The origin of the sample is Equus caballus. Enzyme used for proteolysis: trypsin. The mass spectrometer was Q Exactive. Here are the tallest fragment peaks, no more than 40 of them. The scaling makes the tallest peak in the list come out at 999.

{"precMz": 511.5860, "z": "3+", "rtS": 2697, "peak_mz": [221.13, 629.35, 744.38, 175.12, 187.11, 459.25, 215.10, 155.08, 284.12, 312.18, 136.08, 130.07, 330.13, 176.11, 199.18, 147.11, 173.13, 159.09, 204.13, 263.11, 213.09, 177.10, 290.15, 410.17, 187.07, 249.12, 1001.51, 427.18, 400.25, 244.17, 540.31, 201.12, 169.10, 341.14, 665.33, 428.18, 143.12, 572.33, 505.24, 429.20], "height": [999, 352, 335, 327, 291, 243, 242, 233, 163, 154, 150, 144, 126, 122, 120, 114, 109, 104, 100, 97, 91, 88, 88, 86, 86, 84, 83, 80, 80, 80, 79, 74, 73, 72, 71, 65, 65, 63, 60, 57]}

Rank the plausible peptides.
TFPGEGSLDGLFHR - very high

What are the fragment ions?
internal PG at 155.08, internal SL-CO at 173.13, y1 at 175.12, internal GE at 187.07, internal SL at 201.12, a2 at 221.13, b2 at 249.12, internal PGE at 284.12, y2 at 312.18, internal PGEG at 341.14, internal PGEGS at 428.18, y3 at 459.25, y4 at 572.33, y5 at 629.35, y6 at 744.38, y9 at 1001.51